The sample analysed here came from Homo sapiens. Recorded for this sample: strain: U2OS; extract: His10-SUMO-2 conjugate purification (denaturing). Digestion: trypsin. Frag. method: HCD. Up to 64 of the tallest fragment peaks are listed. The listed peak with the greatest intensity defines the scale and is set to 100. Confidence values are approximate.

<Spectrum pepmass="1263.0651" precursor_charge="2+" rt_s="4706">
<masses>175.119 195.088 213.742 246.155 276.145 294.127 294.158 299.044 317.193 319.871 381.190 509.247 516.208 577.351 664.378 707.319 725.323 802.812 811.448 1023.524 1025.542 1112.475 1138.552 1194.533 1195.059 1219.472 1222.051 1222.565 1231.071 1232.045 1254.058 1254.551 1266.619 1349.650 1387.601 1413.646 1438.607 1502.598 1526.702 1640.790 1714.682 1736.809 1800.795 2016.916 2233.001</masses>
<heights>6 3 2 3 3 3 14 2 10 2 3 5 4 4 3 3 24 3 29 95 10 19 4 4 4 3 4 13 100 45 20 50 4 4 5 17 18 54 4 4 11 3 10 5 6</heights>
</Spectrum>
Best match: HGVSQTDC[+57.0215]NIM[+15.9949]QDPDFSFLAAR
Confidence: very high
Runners-up: nothing close
Mass error: +1.8 ppm
Share of listed intensity explained: 82%
Bond coverage: 17 of 21
Source protein: Chromodomain-helicase-DNA-binding protein 8 (CHD8, Q9HCK8)
Observed mass: 2524.116 Da
Explained peaks: y1 at 175.119, y2 at 246.155, y3 at 317.193, y5 at 577.351, y6 at 664.378, y7 at 811.448, y9 at 1023.524, y10 at 1138.552, y11 at 1266.619, y12 at 1413.646, y12++ at 707.319, y14 at 1640.790, y15 at 1800.795, y21++ at 1194.533, b2 at 195.088, b3 at 294.158, b4 at 381.190, b5 at 509.247, b7 at 725.323, b10 at 1112.475, b13 at 1502.598, b15 at 1714.682, y12-CH4SO at 1349.650, y15-CH4SO at 1736.809, b3-H2O at 276.145, b13-CH4SO at 1438.607, p-CH4SO++ at 1231.071, p-H2O++ at 1254.058, p-NH3++ at 1254.551